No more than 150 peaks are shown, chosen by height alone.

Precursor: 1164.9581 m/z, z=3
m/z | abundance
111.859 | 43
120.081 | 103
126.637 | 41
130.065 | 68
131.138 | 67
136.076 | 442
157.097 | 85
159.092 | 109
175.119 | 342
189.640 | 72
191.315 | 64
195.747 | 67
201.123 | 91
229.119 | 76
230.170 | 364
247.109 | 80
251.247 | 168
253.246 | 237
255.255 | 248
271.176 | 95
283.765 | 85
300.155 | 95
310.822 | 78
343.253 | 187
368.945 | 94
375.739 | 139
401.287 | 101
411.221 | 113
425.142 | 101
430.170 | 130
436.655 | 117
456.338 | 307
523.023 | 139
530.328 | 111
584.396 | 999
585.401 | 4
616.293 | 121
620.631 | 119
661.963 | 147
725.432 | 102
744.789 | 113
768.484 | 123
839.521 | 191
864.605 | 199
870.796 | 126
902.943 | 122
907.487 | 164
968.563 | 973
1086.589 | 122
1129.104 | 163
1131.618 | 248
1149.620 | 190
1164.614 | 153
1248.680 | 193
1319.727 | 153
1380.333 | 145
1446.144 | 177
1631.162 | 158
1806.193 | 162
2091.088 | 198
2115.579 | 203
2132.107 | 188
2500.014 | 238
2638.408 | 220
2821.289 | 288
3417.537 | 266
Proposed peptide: [+229.1629]-ILQPSAEYLGSSLGVENWAVEIFTEEIIR
ID confidence: secure
Alternative assignments: none
Molecular formula: C157[13C]4H251N36[15N]O49; Mass error: +3.8 ppm; Backbone bonds with an ion: 14 of 28; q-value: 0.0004; Source protein: Alpha-glucan water dikinase 1 (KIW84_043385, A0A9D4XFA3); Organism: Pisum sativum; Order taken from the database: P4-S5, L9-W18, E21-I22, F23-E25
Peak identities: y1 (175.119) | y3 (401.287) | y4 (530.328) | y7 (907.487) | y9 (1149.620) | y10 (1248.680) | y11 (1319.727) | b1 (343.253) | b2 (456.338) | b3 (584.396) | b5 (768.484) | b6 (839.521) | b7 (968.563) | b8 (1131.618) | y2-NH3 (271.176) | internal GV (157.097) | internal SL (201.123) | internal VE (229.119) | internal AVE (300.155) | internal ENW (430.170) | Imm-F (120.081) | Imm-Y (136.076) | Imm-W (159.092) | tag ion (230.170) | reporter ion (131.138) | b3 M+1 (585.401)

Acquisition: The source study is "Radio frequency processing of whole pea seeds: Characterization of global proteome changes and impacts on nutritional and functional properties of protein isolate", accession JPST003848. The sample material stems from Lathyrus oleraceus subsp. oleraceus. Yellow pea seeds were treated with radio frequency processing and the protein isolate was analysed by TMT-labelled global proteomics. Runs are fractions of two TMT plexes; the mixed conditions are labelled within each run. Sample details: material: seed protein isolate. The enzyme used for digestion was trypsin. Mass spectrometer used: Q Exactive.